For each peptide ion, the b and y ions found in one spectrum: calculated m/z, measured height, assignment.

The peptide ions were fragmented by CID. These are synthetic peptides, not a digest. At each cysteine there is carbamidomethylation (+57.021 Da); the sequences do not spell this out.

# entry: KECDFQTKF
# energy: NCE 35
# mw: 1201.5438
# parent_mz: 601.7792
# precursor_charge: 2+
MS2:
* {258.145, 2} (b2+)
* {262.147, 3} (y4++)
* {294.181, 11} (y2+)
* {393.195, 5} (y6++)
* {395.229, 11} (y3+)
* {404.668, 15} (b6++)
* {418.175, 10} (b3+)
* {455.192, 5} (b7++)
* {473.210, 6} (y7++)
* {519.240, 35} (b8++)
* {523.287, 6} (y4+)
* {533.202, 100} (b4+)
* {537.732, 11} (y8++)
* {670.356, 55} (y5+)
* {680.271, 13} (b5+)
* {785.383, 24} (y6+)
* {808.329, 40} (b6+)
* {909.377, 58} (b7+)
* {945.413, 18} (y7+)
* {1037.472, 11} (b8+)
* {1074.456, 90} (y8+)
$$$$

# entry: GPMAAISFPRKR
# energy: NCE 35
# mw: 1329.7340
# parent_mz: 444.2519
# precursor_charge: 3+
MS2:
* {155.081, 6} (b2+)
* {175.119, 2} (y1+)
* {286.122, 4} (b3+)
* {352.222, 10} (y5++)
* {357.159, 7} (b4+)
* {395.738, 8} (y6++)
* {428.196, 8} (b5+)
* {452.280, 13} (y7++)
* {487.798, 42} (y8++)
* {514.771, 1} (b10++)
* {523.317, 100} (y9++)
* {541.280, 2} (b6+)
* {588.837, 84} (y10++)
* {628.312, 2} (b7+)
$$$$

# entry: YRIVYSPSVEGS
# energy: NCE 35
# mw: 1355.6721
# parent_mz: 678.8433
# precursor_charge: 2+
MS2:
* {320.172, 2} (b2+)
* {433.256, 4} (b3+)
* {478.214, 3} (y5+)
* {532.324, 56} (b4+)
* {533.290, 12} (b9++)
* {575.267, 1} (y6+)
* {597.312, 2} (y11++)
* {626.322, 67} (b11++)
* {662.299, 82} (y7+)
* {695.388, 100} (b5+)
* {825.362, 51} (y8+)
* {879.472, 5} (b7+)
* {924.431, 3} (y9+)
* {1037.515, 3} (y10+)
$$$$

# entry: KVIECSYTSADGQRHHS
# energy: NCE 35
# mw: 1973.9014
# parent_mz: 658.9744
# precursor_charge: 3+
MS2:
* {228.171, 4} (b2+)
* {243.109, 9} (y2+)
* {359.184, 2} (b6++)
* {361.178, 6} (y6++)
* {380.168, 6} (y3+)
* {418.692, 7} (y7++)
* {454.210, 2} (y8++)
* {491.239, 4} (b8++)
* {497.726, 1} (y9++)
* {534.755, 13} (b9++)
* {536.269, 15} (y4+)
* {548.250, 2} (y10++)
* {627.787, 25} (b11++)
* {630.328, 28} (b5+)
* {664.327, 5} (y5+)
* {673.298, 7} (y12++)
* {717.360, 12} (b6+)
* {720.327, 4} (b13++)
* {721.349, 7} (y6+)
* {753.313, 40} (y13++)
* {798.378, 8} (b14++)
* {817.834, 40} (y14++)
* {836.376, 11} (y7+)
* {866.907, 55} (b15++)
* {874.376, 100} (y15++)
* {923.910, 76} (y16++)
* {935.437, 15} (b16++)
* {994.445, 2} (y9+)
* {1254.567, 7} (b11+)
* {1311.589, 1} (b12+)
* {1505.619, 2} (y13+)
$$$$

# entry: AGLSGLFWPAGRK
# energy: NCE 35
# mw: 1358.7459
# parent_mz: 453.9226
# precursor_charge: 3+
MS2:
* {242.150, 7} (b3+)
* {264.666, 4} (y5++)
* {329.182, 6} (b4+)
* {357.706, 3} (y6++)
* {431.272, 7} (y4+)
* {487.782, 5} (y8++)
* {516.293, 25} (y9++)
* {528.325, 4} (y5+)
* {559.809, 100} (y10++)
* {607.327, 4} (b12++)
* {616.351, 48} (y11++)
* {644.862, 33} (y12++)
* {646.356, 7} (b7+)
$$$$

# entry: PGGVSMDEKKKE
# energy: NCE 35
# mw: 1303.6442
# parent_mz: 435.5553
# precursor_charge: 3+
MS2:
* {148.060, 6} (y1+)
* {155.081, 4} (b2+)
* {212.103, 4} (b3+)
* {266.676, 12} (y4++)
* {276.155, 9} (y2+)
* {311.171, 9} (b4+)
* {331.198, 64} (y5++)
* {388.711, 22} (y6++)
* {398.203, 16} (b5+)
* {404.250, 14} (y3+)
* {451.208, 1} (b9++)
* {454.231, 8} (y7++)
* {497.747, 19} (y8++)
* {515.255, 21} (b10++)
* {529.244, 12} (b6+)
* {532.345, 10} (y4+)
* {547.282, 10} (y9++)
* {575.792, 55} (y10++)
* {579.303, 30} (b11++)
* {604.303, 100} (y11++)
* {644.271, 64} (b7+)
* {661.388, 4} (y5+)
* {773.313, 4} (b8+)
* {776.415, 3} (y6+)
* {901.408, 1} (b9+)
$$$$

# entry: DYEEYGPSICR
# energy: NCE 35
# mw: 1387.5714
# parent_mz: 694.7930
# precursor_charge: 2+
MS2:
* {279.098, 14} (b2+)
* {335.150, 26} (y2+)
* {408.140, 17} (b3+)
* {426.705, 3} (y7++)
* {448.234, 7} (y3+)
* {491.227, 3} (y8++)
* {535.266, 10} (y4+)
* {537.183, 41} (b4+)
* {555.748, 9} (y9++)
* {632.318, 73} (y5+)
* {637.280, 3} (y10++)
* {689.340, 100} (y6+)
* {700.246, 2} (b5+)
* {757.268, 46} (b6+)
* {852.403, 69} (y7+)
* {854.320, 3} (b7+)
* {941.352, 4} (b8+)
* {981.446, 31} (y8+)
* {1054.436, 12} (b9+)
* {1110.488, 10} (y9+)
* {1214.467, 5} (b10+)
$$$$

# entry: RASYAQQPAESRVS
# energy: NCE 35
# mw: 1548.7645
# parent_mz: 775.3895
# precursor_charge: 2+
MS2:
* {315.178, 2} (b3+)
* {361.219, 2} (y3+)
* {373.196, 2} (y7++)
* {403.201, 1} (b7++)
* {448.251, 40} (y4+)
* {478.241, 3} (b4+)
* {549.278, 5} (b5+)
* {551.767, 2} (b10++)
* {577.294, 2} (y5+)
* {595.283, 9} (b11++)
* {618.304, 1} (y11++)
* {661.820, 1} (y12++)
* {673.334, 100} (b12++)
* {677.337, 13} (b6+)
* {697.339, 1} (y13++)
* {722.868, 49} (b13++)
* {745.384, 32} (y7+)
* {805.395, 33} (b7+)
* {873.442, 3} (y8+)
* {973.485, 8} (b9+)
* {1001.501, 3} (y9+)
* {1072.538, 4} (y10+)
* {1102.528, 59} (b10+)
* {1189.560, 4} (b11+)
* {1235.601, 1} (y11+)
* {1322.634, 4} (y12+)
* {1393.671, 6} (y13+)
$$$$

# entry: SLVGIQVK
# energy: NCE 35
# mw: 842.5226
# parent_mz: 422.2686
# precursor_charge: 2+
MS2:
* {147.113, 1} (y1+)
* {201.123, 40} (b2+)
* {246.181, 2} (y2+)
* {300.192, 21} (b3+)
* {322.211, 11} (y6++)
* {357.213, 3} (b4+)
* {374.240, 5} (y3+)
* {470.297, 3} (b5+)
* {487.324, 4} (y4+)
* {544.345, 47} (y5+)
* {598.356, 1} (b6+)
* {643.414, 100} (y6+)
* {697.424, 3} (b7+)
$$$$

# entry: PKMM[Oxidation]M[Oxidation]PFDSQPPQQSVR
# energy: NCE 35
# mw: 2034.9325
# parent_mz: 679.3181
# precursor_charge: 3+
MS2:
* {226.155, 2} (b2+)
* {357.698, 6} (y6++)
* {361.219, 4} (y3+)
* {406.225, 87} (y7++)
* {448.197, 2} (b7++)
* {470.254, 2} (y8++)
* {489.278, 4} (y4+)
* {505.711, 18} (b8++)
* {513.770, 3} (y9++)
* {549.227, 4} (b9++)
* {613.256, 73} (b10++)
* {617.337, 4} (y5+)
* {644.818, 3} (y11++)
* {651.266, 21} (b5+)
* {661.783, 20} (b11++)
* {693.344, 4} (y12++)
* {714.389, 19} (y6+)
* {748.319, 1} (b6+)
* {774.338, 2} (b13++)
* {811.442, 100} (y7+)
* {838.367, 4} (b14++)
* {840.379, 3} (y14++)
* {895.387, 3} (b7+)
* {905.900, 1} (y15++)
* {931.418, 2} (b16++)
* {939.501, 2} (y8+)
* {1010.414, 7} (b8+)
* {1026.533, 6} (y9+)
* {1097.446, 3} (b9+)
* {1225.505, 20} (b10+)
$$$$

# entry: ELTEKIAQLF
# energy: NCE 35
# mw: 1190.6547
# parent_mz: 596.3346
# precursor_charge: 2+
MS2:
* {243.134, 7} (b2+)
* {279.170, 53} (y2+)
* {301.163, 1} (b5++)
* {344.182, 3} (b3+)
* {357.705, 3} (b6++)
* {360.226, 1} (y6++)
* {393.224, 3} (b7++)
* {407.229, 17} (y3+)
* {457.253, 9} (b8++)
* {473.224, 9} (b4+)
* {475.271, 13} (y8++)
* {478.266, 13} (y4+)
* {513.795, 100} (b9++)
* {531.813, 6} (y9++)
* {714.403, 11} (b6+)
* {719.445, 11} (y6+)
* {785.440, 17} (b7+)
* {848.488, 7} (y7+)
* {913.499, 44} (b8+)
* {949.535, 23} (y8+)
* {1026.583, 23} (b9+)
$$$$

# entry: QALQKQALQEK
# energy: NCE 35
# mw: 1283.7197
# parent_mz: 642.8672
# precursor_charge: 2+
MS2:
* {276.155, 25} (y2+)
* {313.187, 50} (b3+)
* {404.214, 38} (y3+)
* {422.748, 25} (y7++)
* {441.246, 25} (b4+)
* {517.298, 50} (y4+)
* {543.319, 88} (y9++)
* {569.341, 50} (b5+)
* {578.838, 62} (y10++)
* {588.335, 75} (y5+)
* {697.399, 12} (b6+)
* {716.394, 100} (y6+)
* {844.489, 88} (y7+)
* {881.520, 25} (b8+)
* {972.547, 50} (y8+)
* {1009.579, 25} (b9+)
* {1085.631, 38} (y9+)
* {1138.621, 25} (b10+)
$$$$